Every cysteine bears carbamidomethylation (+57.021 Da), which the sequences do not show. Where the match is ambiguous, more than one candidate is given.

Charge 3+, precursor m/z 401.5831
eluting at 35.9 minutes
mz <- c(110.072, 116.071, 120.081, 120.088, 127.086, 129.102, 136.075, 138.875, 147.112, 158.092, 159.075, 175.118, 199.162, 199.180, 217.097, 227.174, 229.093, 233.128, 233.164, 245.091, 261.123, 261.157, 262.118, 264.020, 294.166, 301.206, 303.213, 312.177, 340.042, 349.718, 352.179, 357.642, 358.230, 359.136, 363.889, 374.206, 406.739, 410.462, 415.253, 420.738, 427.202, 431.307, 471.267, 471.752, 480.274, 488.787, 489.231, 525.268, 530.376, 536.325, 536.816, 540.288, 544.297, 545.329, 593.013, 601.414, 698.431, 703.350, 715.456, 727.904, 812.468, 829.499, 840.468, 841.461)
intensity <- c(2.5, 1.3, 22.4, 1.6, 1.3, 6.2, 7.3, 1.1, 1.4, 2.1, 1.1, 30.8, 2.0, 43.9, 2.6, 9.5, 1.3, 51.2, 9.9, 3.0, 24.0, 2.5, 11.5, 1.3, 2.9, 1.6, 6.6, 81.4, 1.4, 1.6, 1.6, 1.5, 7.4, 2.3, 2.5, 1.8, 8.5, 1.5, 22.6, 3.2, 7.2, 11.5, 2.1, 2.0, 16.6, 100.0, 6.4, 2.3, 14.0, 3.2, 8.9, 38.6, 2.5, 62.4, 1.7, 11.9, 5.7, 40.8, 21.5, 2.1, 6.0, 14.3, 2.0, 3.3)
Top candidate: ILFNNAVKKR
Probability correct: 99%
Chemical formula: C55H95N17O13
Calculated monoisotopic mass: 1201.7295 Da
Precursor mass error: -1.7 ppm
Measured neutral mass: 1201.727 Da
Stretches of unproven order: none
Peak labels: 488.787: y8++; 545.329: y9++; 199.180: a2; 175.118: y1; 415.253: y7++; 120.081: immonium F; 715.456: y6; 480.274: y8-NH3++; 829.499: y7; 530.376: y4; 601.414: y5; 262.118: internal FN; 431.307: y3; 233.164: internal LF-CO; 227.174: b2; 536.816: y9-NH3++; 406.739: y7-NH3++; 358.230: y6++; 303.213: y2; 812.468: y7-NH3; 698.431: y6-NH3; 363.889: y9+++; 261.157: internal LF; 158.092: y1-NH3; 349.718: y6-NH3++; 229.093: internal NN

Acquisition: Sample organism: Homo sapiens. Protein cleavage by trypsin. For these spectra the fragmentation method was HCD.